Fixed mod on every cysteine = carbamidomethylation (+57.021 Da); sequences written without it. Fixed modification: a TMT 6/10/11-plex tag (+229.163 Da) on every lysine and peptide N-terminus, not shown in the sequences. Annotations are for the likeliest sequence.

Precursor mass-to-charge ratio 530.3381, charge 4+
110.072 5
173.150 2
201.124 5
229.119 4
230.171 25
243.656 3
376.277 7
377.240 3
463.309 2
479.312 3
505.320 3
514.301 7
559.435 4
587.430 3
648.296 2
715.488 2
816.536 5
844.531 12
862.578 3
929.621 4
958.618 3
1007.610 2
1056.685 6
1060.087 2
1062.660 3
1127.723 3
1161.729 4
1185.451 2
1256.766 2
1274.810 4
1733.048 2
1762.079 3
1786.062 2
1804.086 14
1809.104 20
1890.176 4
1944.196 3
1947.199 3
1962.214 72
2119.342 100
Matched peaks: 376.277 [y(1) +K]; 505.320 [y(2) +E]; 862.578 [y(3) +K]; 1062.660 [y(5) +AE]; 1161.729 [y(6) +V]; 1274.810 [y(7) +I]; 587.430 [b(1) +K]; 715.488 [b(2) +Q]; 844.531 [b(3) +E]; 479.312 [b(4)++ +I]; 1056.685 [b(5) +V]; 1127.723 [b(6) +A]; 1256.766 [b(7) +E]; 559.435 [a(1)]; 816.536 [a(3)]; 230.171 [tag ion]
Top hit: KQEIVAEKEK, 0.99
PTMs: only the fixed ones | Theoretical neutral mass: 2117.3231 Da | Precursor mass error: +0.1 ppm | Explained intensity: 25% | Backbone bonds with an ion: 9 of 9 | Protein match: Coronin-1C (CORO1C, Q9ULV4) | Protein's organism: Homo sapiens

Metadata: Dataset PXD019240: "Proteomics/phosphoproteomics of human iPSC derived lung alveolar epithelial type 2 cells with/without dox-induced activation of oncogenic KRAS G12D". Sample species: Homo sapiens. The sample: strain: iPSC line with NKX2-1 GFP and SFTPC tdTomato reporters; material: iPSC-derived alveolar epithelial type 2 cells; genotype: doxycycline-inducible KRAS G12D in AAVS1; extract: whole proteome; tmt mix: doxycycline vs vehicle. The digesting enzyme was trypsin. MS used: Q Exactive HF-X. Fragments with a clear isotope pattern were recalculated as singly charged ions.